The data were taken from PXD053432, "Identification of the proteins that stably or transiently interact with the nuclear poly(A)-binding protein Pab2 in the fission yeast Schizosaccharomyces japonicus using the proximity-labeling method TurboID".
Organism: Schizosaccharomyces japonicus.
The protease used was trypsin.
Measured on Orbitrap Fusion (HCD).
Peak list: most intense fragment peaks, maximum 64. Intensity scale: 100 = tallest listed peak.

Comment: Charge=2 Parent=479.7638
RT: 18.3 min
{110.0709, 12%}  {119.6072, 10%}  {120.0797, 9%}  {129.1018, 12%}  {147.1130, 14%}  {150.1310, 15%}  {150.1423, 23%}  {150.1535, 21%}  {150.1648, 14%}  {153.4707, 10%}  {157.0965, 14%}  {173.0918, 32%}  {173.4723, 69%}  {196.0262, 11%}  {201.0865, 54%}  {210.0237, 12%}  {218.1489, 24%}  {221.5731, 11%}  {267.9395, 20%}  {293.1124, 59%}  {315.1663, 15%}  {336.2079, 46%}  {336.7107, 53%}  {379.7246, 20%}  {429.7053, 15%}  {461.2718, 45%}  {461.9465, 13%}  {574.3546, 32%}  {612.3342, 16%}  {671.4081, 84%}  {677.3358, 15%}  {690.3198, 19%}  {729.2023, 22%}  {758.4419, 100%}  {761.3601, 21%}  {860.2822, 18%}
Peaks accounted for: 129.1018 is y1-18 | 147.1130 is y1 | 173.0918 is a2 | 201.0865 is b2 | 315.1663 is TNV internal | 336.2079 is y6^2 | 379.7246 is y7^2 | 461.2718 is y4 | 574.3546 is y5 | 671.4081 is y6 | 758.4419 is y7
Shortlist:
- AESPITNVK | 0.99
PTMs: none
Molecular formula: C41H71N11O15
Monoisotopic mass: 957.5131 Da
Matched intensity: 46%
Bonds covered: 5 of 8
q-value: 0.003
Source protein: 5-methyltetrahydropteroyltriglutamate--homocysteine S-methyltransferase (met26, B6K226)
Organism: Schizosaccharomyces japonicus
Precursor neutral mass: 957.513 Da